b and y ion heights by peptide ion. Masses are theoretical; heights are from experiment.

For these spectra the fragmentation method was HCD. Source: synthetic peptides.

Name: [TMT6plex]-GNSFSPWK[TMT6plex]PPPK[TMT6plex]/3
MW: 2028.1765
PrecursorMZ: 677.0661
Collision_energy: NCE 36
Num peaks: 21
237.168 2 y2^2
285.694 10 y3^2
287.192 3 b1
334.221 8 y4^2
376.276 23 y1
401.235 5 b2
473.328 39 y2
488.267 7 b3
512.850 10 y5^2
570.381 51 y3
635.335 14 b4
654.416 8 y7^2
667.434 100 y4
681.882 73 b8^2
697.932 2 y8^2
722.367 30 b5
730.409 5 b9^2
819.420 1 b6
1005.499 12 b7
1024.692 2 y5
1362.757 6 b8

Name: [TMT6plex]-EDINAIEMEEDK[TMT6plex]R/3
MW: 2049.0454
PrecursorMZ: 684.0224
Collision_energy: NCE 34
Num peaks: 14
175.119 20 y1
266.692 100 y2^2
324.206 10 y3^2
359.213 10 b1
474.240 40 b2
518.768 20 y6^2
587.324 10 b3
701.367 20 b4
772.404 50 b5
788.914 20 y11^2
885.488 10 b6
938.474 20 b12^2
1014.531 20 b7
1165.572 10 y7

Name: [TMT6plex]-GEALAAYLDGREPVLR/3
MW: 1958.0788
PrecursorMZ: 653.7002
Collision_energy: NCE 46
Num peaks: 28
175.119 100 y1
242.666 3 y4^2
287.192 11 b1
288.203 12 y2
385.238 1 y6^2
387.271 4 y3
413.748 50 y7^2
416.234 51 b2
471.262 2 y8^2
484.324 69 y4
487.271 92 b3
527.804 1 y9^2
600.355 95 b4
613.367 16 y5
644.854 1 y11^2
671.393 92 b5
673.867 6 b11^2
680.373 2 y12^2
736.915 1 y13^2
738.388 3 b12^2
742.430 51 b6
772.433 2 y14^2
786.915 2 b13^2
826.489 4 y7
836.449 1 b14^2
905.493 10 b7
1018.577 2 b8
1133.604 5 b9

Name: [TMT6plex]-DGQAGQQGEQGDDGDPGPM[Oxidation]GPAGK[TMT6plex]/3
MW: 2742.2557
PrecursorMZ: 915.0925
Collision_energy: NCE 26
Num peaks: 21
301.197 1 y4^2
376.276 1 y1
433.297 5 y2
451.752 14 y7^2
480.263 2 y8^2
528.789 100 y9^2
530.277 2 b3
586.303 3 y10^2
601.314 2 b4
658.409 9 y5
758.351 2 y14^2
786.394 4 b6
822.380 1 y15^2
902.497 3 y7
914.453 8 b7
959.518 2 y8
971.474 2 b8
1056.571 10 y9
1100.517 4 b9
1228.576 4 b10
1687.699 8 b15

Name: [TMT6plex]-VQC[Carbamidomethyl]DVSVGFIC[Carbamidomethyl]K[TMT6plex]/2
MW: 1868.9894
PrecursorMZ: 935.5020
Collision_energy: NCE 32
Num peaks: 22
329.239 74 b1
376.276 95 y1
457.297 43 b2
536.306 73 y2
617.328 17 b3
649.390 29 y3
732.355 100 b4
796.459 15 y4
831.423 36 b5
853.480 76 y5
918.455 46 b6
952.549 22 y6
1017.524 33 b7
1039.581 68 y7
1074.545 29 b8
1138.649 49 y8
1221.614 32 b9
1253.676 17 y9
1334.698 20 b10
1413.707 21 y10
1494.728 12 b11
1541.765 22 y11

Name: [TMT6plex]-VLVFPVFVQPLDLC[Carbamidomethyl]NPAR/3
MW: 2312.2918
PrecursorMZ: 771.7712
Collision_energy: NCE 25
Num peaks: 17
343.209 4 y3
457.252 5 y4
528.269 33 y9^2
541.391 8 b3
592.298 6 y10^2
617.282 5 y5
688.460 34 b4
730.366 8 y6
845.393 10 y7
884.581 50 b6
958.477 4 y8
1031.649 28 b7
1055.530 100 y9
1130.718 13 b8
1183.589 18 y10
1258.776 11 b9
1282.657 7 y11

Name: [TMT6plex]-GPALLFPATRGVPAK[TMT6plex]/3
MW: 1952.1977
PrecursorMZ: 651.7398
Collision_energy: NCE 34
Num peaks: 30
272.686 26 y3^2
287.192 47 b1
322.221 1 y4^2
376.276 27 y1
384.244 2 b2
428.782 4 y6^2
447.313 6 y2
455.282 12 b3
479.306 5 y7^2
514.824 1 y8^2
544.366 100 y3
563.351 25 y9^2
568.366 33 b4
627.382 36 b10^2
636.885 20 y10^2
643.434 7 y4
655.893 8 b11^2
681.450 38 b5
693.427 18 y11^2
700.456 23 y5
705.427 10 b12^2
749.969 8 y12^2
753.953 1 b13^2
785.488 4 y13^2
789.472 4 b14^2
828.518 31 b6
834.014 30 y14^2
996.608 3 b8
1125.694 7 y9
1272.763 3 y10

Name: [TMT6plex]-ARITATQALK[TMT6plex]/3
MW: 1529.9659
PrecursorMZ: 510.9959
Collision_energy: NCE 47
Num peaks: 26
229.158 23 b2^2
245.184 2 y2^2
285.700 1 b3^2
301.207 13 b1
336.224 8 b4^2
371.742 4 b5^2
376.276 100 y1
422.266 11 b6^2
430.774 15 y6^2
457.308 10 b2
486.295 35 b7^2
489.360 42 y2
521.814 10 b8^2
560.397 35 y3
570.393 2 b3
578.356 2 b9^2
671.440 16 b4
688.456 9 y4
742.477 3 b5
789.503 5 y5
843.525 8 b6
860.540 5 y6
961.588 1 y7
971.584 10 b7
1042.621 4 b8
1155.705 2 b9

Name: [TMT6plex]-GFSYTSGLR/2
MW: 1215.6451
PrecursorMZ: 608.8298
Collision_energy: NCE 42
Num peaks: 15
175.119 100 y1
287.192 28 b1
288.203 7 y2
345.224 9 y3
432.257 11 y4
434.260 21 b2
521.292 48 b3
533.304 6 y5
684.355 26 b4
696.367 5 y6
783.400 6 y7
785.403 11 b5
872.435 8 b6
929.457 13 b7
930.468 13 y8

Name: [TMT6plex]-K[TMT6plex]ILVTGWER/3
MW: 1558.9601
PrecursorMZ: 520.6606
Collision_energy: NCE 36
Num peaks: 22
175.119 100 y1
294.218 47 b1^2
304.162 4 y2
350.760 53 b2^2
407.302 86 b3^2
456.836 45 b4^2
490.241 4 y3
507.360 35 b5^2
535.871 86 b6^2
547.262 16 y4
587.428 6 b1
628.910 39 b7^2
648.310 46 y5
693.431 61 b8^2
700.512 4 b2
747.378 47 y6
813.596 7 b3
860.462 39 y7
912.665 3 b4
973.547 27 y8
1070.734 11 b6
1256.813 2 b7

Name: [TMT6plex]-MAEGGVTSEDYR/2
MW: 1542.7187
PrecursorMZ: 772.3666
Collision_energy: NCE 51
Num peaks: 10
175.119 87 y1
338.182 100 y2
361.211 42 b1
432.248 21 b2
453.209 3 y3
561.290 17 b3
618.312 22 b4
675.333 39 b5
774.402 3 b6
875.449 1 b7

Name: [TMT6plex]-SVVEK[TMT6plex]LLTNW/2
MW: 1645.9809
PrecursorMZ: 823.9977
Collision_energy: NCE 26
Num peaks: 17
317.202 5 b1
319.140 4 y2
416.271 11 b2
420.188 4 y3
501.323 9 b5^2
515.339 11 b3
557.865 26 b6^2
614.407 75 b7^2
644.382 15 b4
664.931 68 b8^2
721.953 100 b9^2
1001.640 7 b5
1003.614 13 y6
1114.724 9 b6
1132.656 14 y7
1231.725 16 y8
1328.855 8 b8

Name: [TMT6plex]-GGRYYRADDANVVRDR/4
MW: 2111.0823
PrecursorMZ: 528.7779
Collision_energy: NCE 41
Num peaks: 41
175.119 100 y1
223.627 2 y3^2
250.661 13 b3^2
273.161 3 y4^2
287.192 2 b1
290.146 12 y2
322.696 5 y5^2
328.186 3 b6^3
332.192 2 b4^2
344.213 5 b2
379.717 3 y6^2
390.207 33 b8^3
413.724 3 b5^2
415.236 76 y7^2
428.549 42 b9^3
429.557 3 y11^3
446.247 2 y3
452.228 2 b10^3
472.749 24 y8^2
483.911 2 y12^3
490.243 24 b11^3
491.775 5 b6^2
500.314 2 b3
523.265 6 b12^3
527.293 8 b7^2
530.263 6 y9^2
538.266 3 y13^3
545.315 3 y4
556.288 3 b13^3
565.781 17 y10^2
584.807 19 b8^2
608.322 5 b14^3
642.320 19 b9^2
643.832 2 y11^2
644.384 1 y5
646.664 30 b15^3
677.839 3 b10^2
734.860 10 b11^2
826.441 3 b5
829.464 2 y7
833.929 2 b13^2

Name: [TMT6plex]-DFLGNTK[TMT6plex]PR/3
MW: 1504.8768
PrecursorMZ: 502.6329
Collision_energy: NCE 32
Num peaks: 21
175.119 17 y1
272.172 27 y2
315.218 6 y3^2
345.197 29 b1
365.742 6 y4^2
422.764 4 y5^2
451.274 7 y6^2
492.266 29 b2
507.816 9 y7^2
581.351 60 y8^2
605.350 18 b3
617.863 100 b7^2
629.430 2 y3
662.371 21 b4
666.390 22 b8^2
730.477 3 y4
776.414 13 b5
844.520 2 y5
877.462 5 b6
901.542 8 y6
1014.626 2 y7